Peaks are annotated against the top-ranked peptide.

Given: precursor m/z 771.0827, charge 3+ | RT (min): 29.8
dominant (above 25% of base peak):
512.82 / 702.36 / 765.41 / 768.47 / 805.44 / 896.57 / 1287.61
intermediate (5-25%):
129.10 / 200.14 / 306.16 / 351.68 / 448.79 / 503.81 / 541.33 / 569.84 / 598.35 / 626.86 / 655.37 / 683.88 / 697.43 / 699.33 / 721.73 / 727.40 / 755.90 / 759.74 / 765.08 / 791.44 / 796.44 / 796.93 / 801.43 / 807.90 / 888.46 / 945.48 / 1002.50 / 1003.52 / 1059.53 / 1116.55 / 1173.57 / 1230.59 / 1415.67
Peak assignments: y6 at 702.36; y15 at 1287.61; parent-NH3 3+ at 765.41; b18 2+ at 805.44; b9 2+ at 512.82; b8 at 896.57; b7 at 768.47; b9-H2O 2+ at 503.81; b6 at 697.43; parent-H2O 3+ at 765.08; y14 at 1230.59; y12 at 1116.55; b10 2+ at 541.33; y13 at 1173.57; b8 2+ at 448.79; b18-NH3 2+ at 796.93; y11 at 1059.53; y10 at 1002.50; y16 at 1415.67; b17 2+ at 755.90; y16-H2O 2+ at 699.33; y18 2+ at 807.90; b12 2+ at 598.35; b11 2+ at 569.84; b18-H2O 2+ at 796.44; b13 2+ at 626.86; b14 2+ at 655.37; y9 at 945.48; y7 at 801.43; y2 at 306.16; y8 at 888.46; b15 2+ at 683.88; int. AK at 200.14; y6 2+ at 351.68
Sequence: KRGEIIAKQGGGGGGGSVPGIERM [99%]
PTMs: none; Chemical formula: C96H167N33O31S; Calculated monoisotopic mass: 2310.2226 Da; Mass error: +1.6 ppm; Matched intensity: 89%; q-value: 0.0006; Source protein: Heterogeneous nuclear ribonucleoprotein M (HNRNPM, P52272); Position in protein: 381-404; Taxon: Homo sapiens; Precursor neutral mass: 2310.226 Da; Termini: one end was not made by the enzyme; Order not shown by the fragments: K1-I6, P19-E22, R23-M24

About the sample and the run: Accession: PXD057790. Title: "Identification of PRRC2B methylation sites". Species: Homo sapiens. Cleaved with chymotrypsin. Fragmentation was carried out by HCD, with Q Exactive as the instrument.